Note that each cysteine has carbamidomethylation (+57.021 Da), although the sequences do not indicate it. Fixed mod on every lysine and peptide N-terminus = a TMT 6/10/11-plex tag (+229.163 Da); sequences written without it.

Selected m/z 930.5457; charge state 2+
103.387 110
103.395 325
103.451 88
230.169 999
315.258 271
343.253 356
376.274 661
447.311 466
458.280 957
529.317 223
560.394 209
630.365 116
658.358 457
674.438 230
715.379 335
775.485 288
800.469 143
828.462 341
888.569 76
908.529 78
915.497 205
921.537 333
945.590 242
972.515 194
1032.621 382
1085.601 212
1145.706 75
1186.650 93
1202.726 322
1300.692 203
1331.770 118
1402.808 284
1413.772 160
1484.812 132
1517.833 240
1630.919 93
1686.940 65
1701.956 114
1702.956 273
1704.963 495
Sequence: IDAEGLSGLTNLAK
Estimated confidence: confident, 99%
Alternatives: -
Formula: C76[13C]8H144N18[15N]2O26
Monoisotopic mass: 1859.0770 Da
Precursor mass error: -0.1 ppm
Explained intensity: 85%
Bonds covered: 13 of 13
Taxon: Gallus gallus
Neutral mass: 1859.077 Da
Residues the ladder does not order: none
Ion assignments:
103.387 110 ?
103.395 325 ?
103.451 88 ?
230.169 999 tag ion
315.258 271 a1
343.253 356 b1
376.274 661 y1
447.311 466 y2
458.280 957 b2
529.317 223 b3
560.394 209 y3
630.365 116 a4
658.358 457 b4
674.438 230 y4
715.379 335 b5
775.485 288 y5
800.469 143 a6
828.462 341 b6
888.569 76 y6
908.529 78 ?
915.497 205 b7
921.537 333 prec-18^2
945.590 242 y7
972.515 194 b8
1032.621 382 y8
1085.601 212 b9
1145.706 75 y9
1186.650 93 b10
1202.726 322 y10
1300.692 203 b11
1331.770 118 y11
1402.808 284 y12
1413.772 160 b12
1484.812 132 b13
1517.833 240 y13
1630.919 93 ?
1686.940 65 ?
1701.956 114 ?
1702.956 273 ?
1704.963 495 ?

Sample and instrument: The sample under study is from Gallus gallus. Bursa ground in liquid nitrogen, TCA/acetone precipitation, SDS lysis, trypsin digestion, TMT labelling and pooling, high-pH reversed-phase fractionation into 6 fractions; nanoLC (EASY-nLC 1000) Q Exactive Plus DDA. The sample: strain: specific-pathogen-free chicken; material: bursa of Fabricius; fraction: 5. The sample was digested using trypsin. These are HCD spectra acquired on Q Exactive Plus.